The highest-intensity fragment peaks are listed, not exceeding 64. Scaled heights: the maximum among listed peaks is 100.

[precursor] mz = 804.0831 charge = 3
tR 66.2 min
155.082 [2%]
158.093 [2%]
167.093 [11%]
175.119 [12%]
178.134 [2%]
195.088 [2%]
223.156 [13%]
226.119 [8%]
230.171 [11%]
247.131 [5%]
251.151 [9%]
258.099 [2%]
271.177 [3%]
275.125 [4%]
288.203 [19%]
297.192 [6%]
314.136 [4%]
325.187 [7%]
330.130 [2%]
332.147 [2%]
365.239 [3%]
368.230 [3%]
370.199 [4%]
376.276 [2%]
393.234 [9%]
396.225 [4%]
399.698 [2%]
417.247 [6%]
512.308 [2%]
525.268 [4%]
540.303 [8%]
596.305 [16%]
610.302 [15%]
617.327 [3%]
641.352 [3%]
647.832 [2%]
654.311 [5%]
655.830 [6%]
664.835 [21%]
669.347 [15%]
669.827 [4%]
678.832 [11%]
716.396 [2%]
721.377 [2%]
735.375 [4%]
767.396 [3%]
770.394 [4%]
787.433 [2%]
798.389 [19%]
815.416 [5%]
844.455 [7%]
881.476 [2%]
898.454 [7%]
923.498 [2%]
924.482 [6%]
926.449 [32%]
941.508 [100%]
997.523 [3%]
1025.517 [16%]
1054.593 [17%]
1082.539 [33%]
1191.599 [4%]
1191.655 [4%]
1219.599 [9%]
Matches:
1) [TMT6plex]-YFEEQVGHHLPGAVAEELR [very high, 99%]
Intensity explained: 85%
Bond coverage: 17 of 18
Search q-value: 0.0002
Source protein: Phosphoenolpyruvate carboxykinase [GTP] (Pepck2, Q7JXB5)
Location: 611-629
Taxon: Drosophila melanogaster
Observed mass: 2409.227 Da
Order taken from the database: A15-E16
Marked peaks:
mz,ion
155.082,internal PG
158.093,y1-NH3
167.093,internal GH-CO
175.119,y1
195.088,internal GH
223.156,internal HL-CO
226.119,internal PGA
230.171,intact tag
247.131,internal HH-CO
251.151,internal HL
271.177,y2-NH3
275.125,internal HH
288.203,y2
325.187,internal PGAV
330.130,internal AEE
332.147,internal GHH
365.239,a1
393.234,b1
396.225,internal PGAVA
417.247,y3
512.308,a2
525.268,internal PGAVAE
540.303,b2
610.302,b8^2
617.327,y5
641.352,a3
669.347,b3
669.827,b9-H2O^2
678.832,b9^2
716.396,y6
735.375,b10^2
770.394,a4
787.433,y7
798.389,b4
844.455,y8
898.454,a5
923.498,y9-H2O
924.482,y9-NH3
926.449,b5
941.508,y9
997.523,a6
1025.517,b6
1054.593,y10
1082.539,b7
1191.599,a8
1191.655,y11
1219.599,b8

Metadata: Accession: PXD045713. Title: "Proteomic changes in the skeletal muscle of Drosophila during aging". In terms of species, the sample is from Drosophila melanogaster. The sample: run type: fraction series; strain: w1118; material: thorax (skeletal muscle), male; mixed conditions: age 1 week and 8 weeks; fraction: 11. The enzyme used for digestion was trypsin. The peptide ions were fragmented by HCD; the mass spectrometer was Orbitrap Fusion.